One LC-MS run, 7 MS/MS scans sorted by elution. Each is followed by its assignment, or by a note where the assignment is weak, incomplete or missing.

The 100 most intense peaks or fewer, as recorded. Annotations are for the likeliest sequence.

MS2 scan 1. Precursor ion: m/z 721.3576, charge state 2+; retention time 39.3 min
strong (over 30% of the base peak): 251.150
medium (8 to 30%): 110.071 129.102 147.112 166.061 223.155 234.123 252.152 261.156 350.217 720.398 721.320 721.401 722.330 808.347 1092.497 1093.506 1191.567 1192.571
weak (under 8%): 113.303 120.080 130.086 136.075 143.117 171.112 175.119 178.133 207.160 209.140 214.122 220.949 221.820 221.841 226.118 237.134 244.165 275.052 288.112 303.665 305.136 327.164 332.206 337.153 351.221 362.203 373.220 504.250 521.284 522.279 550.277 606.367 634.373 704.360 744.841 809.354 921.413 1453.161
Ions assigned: none
Match: none found

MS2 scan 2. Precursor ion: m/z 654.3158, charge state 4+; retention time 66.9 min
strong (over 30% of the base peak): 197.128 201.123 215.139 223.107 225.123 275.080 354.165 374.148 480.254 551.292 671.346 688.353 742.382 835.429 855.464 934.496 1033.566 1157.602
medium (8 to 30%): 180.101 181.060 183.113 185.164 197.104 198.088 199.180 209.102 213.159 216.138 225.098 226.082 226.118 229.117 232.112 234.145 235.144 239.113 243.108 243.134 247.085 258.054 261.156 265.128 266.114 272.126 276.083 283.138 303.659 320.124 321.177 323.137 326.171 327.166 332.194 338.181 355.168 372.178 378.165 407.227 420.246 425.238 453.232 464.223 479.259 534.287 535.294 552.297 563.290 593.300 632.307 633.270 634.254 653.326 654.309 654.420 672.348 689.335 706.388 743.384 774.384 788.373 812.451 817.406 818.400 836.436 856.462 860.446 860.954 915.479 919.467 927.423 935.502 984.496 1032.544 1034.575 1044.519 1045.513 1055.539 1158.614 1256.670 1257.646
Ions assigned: y2 at 234.145 | y3 at 420.246 | y4 at 551.292 | y10 2+ at 593.300 | y12 3+ at 453.232 | b11 at 1055.539 | b3-H2O at 226.118 | a3 at 216.138 | y4 M+1 at 552.297
Match: AATEALGEKSPDSATVSGYDIMK[Carboxymethyl]SK (low)

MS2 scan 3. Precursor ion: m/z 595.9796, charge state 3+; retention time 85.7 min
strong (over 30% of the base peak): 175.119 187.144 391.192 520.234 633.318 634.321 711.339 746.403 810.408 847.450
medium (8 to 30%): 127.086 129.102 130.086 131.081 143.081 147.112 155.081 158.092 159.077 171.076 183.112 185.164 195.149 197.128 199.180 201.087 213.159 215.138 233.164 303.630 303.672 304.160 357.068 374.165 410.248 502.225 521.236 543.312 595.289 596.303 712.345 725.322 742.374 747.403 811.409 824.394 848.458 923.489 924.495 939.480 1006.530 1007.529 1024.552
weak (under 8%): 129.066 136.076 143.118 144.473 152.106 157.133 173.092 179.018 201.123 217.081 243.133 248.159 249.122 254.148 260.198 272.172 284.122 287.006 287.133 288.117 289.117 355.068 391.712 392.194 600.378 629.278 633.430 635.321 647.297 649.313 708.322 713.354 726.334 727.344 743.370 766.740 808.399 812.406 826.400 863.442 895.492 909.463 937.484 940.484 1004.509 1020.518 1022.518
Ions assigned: none
Match: not identified

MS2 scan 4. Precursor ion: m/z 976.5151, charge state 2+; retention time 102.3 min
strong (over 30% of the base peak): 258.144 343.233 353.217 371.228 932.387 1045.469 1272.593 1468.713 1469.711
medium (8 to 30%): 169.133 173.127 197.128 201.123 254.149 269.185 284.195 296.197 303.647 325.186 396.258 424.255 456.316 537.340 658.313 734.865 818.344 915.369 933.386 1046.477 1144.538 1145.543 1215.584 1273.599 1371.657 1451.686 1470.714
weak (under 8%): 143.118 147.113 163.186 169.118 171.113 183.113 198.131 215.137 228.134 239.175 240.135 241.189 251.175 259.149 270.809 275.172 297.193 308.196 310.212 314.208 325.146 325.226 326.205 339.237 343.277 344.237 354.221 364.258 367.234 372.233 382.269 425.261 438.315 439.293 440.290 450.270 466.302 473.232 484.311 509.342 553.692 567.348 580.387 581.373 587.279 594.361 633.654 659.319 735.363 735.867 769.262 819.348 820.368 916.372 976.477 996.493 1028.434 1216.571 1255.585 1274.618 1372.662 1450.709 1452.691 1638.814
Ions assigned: y1 at 147.113 | y3 at 275.172 | y6 at 587.279 | y7 at 658.313 | y8 at 818.344 | y9 at 932.387 | y10 at 1045.469 | y11 at 1144.538 | y12 at 1215.584 | y13 at 1272.593 | y14 at 1371.657 | y15 at 1468.713 | y15 2+ at 734.865 | y17 at 1638.814 | b2 at 201.123 | b3 at 314.208 | b4 at 371.228 | b5 at 484.311 | b6 at 581.373 | y3-NH3 at 258.144 | y5-NH3 at 473.232 | y9-NH3 at 915.369 | y10-NH3 at 1028.434 | y13-NH3 at 1255.585 | y15-H2O at 1450.709 | y15-NH3 at 1451.686 | b2-H2O at 183.113 | b3-H2O at 296.197 | b4-H2O at 353.217 | b5-H2O at 466.302 | a2 at 173.127 | a4 at 343.233 | a5 at 456.316 | int LG-CO at 143.118 | int PV-CO at 169.133 | int LG at 171.113 | int PV at 197.128 | int IN at 228.134 | int PVG at 254.149 | int LGL at 284.195 | int LPV at 310.212 | int PVGA at 325.186 | int GLPV at 367.234 | int PVGAV at 424.255 | int PVGAVI at 537.340 | int PV M+1 at 198.131 | y3-NH3 M+1 at 259.149 | a4 M+1 at 344.237 | b4-H2O M+1 at 354.221 | b4 M+1 at 372.233 | int PVGAV M+1 at 425.261 | y7 M+1 at 659.319 | y15 2+ M+1 at 735.363 | y15 2+ M+2 at 735.867 | y8 M+1 at 819.348 | y9-NH3 M+1 at 916.372 | y9 M+1 at 933.386 | y10 M+1 at 1046.477 | y11 M+1 at 1145.543 | y13 M+1 at 1273.599 | y14 M+1 at 1372.662 | y15-NH3 M+1 at 1452.691 | y15 M+1 at 1469.711 | y15 M+2 at 1470.714
Match: ISLGLPVGAVINC[Carbamidomethyl]AD[Dehydrated]NTGAK (high)

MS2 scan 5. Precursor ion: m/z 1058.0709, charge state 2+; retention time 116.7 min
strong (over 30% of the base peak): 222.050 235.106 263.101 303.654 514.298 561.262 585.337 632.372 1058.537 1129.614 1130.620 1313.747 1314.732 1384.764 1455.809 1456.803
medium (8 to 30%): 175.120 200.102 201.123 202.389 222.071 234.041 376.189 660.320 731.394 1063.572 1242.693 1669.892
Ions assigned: y1 at 175.120 | y4 at 514.298 | y5 at 585.337 | y10 at 1129.614 | y11 at 1242.693 | y12 at 1313.747 | y13 at 1384.764 | y14 at 1455.809 | b2 at 263.101 | b3 at 376.189 | b6 at 561.262 | b7 at 660.320 | a2 at 235.106 | int IS at 201.123 | y10 M+1 at 1130.620 | y14 M+1 at 1456.803
Match: DFLAGGVAAAISK[Carboxymethyl]TAVAPIER (moderate)

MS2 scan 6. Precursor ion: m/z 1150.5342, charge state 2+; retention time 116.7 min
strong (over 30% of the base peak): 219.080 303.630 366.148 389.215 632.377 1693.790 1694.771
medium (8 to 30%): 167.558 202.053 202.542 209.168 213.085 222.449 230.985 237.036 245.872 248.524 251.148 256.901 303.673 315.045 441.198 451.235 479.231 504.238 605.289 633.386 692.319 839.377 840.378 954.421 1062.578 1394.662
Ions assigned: y3 at 389.215 | y4 at 504.238 | y5 at 605.289 | y6 at 692.319 | y8 at 954.421 | y15 at 1693.790 | b2 at 219.080 | b3 at 366.148 | b4 at 479.231 | a4 at 451.235 | int PD at 213.085 | int PDLD at 441.198
Match: AM[Oxidation]FLQPDLDSLVDFSTN[Deamidated]NQK (high)

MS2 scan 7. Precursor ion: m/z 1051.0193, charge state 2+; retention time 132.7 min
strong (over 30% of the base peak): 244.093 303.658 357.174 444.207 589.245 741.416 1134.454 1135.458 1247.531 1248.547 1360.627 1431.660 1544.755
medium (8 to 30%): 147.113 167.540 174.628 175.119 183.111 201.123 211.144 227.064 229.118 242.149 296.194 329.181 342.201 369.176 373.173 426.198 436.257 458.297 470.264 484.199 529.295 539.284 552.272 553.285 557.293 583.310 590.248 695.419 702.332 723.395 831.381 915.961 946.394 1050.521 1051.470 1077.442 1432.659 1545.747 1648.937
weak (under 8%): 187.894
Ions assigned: y1 at 147.113 | y3 at 373.173 | y5 at 589.245 | y6 at 702.332 | y7 at 831.381 | y8 at 946.394 | y9 at 1077.442 | y10 at 1134.454 | y11 at 1247.531 | y12 at 1360.627 | y13 at 1431.660 | y14 at 1544.755 | b2 at 201.123 | b3 at 329.181 | b4 at 444.207 | b5 at 557.293 | b7 at 741.416 | y4-H2O at 484.199 | b2-H2O at 183.111 | b4-H2O at 426.198 | b5-H2O at 539.284 | b7-H2O at 723.395 | a5 at 529.295 | int ED[Dehydrated] at 227.064 | int DI at 229.118 | int LQ at 242.149 | int QD at 244.093 | int DII at 342.201 | int LQD at 357.174 | int LQDI at 470.264 | y5 M+1 at 590.248 | y10 M+1 at 1135.458 | y13 M+1 at 1432.659 | y14 M+1 at 1545.747
Match: SLQDIIAILGMDELSEED[Dehydrated]K (moderate) or SLQDIIAILGMDELSEE[Dehydrated]DK (very low) or SLQDIIAILGMDELSE[Dehydrated]EDK (very low)

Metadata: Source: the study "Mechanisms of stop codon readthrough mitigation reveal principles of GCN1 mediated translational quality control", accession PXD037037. The study covers Caenorhabditis elegans and Homo sapiens. The digest was prepared with trypsin. Fragmentation was carried out by HCD, with Q Exactive HF as the instrument.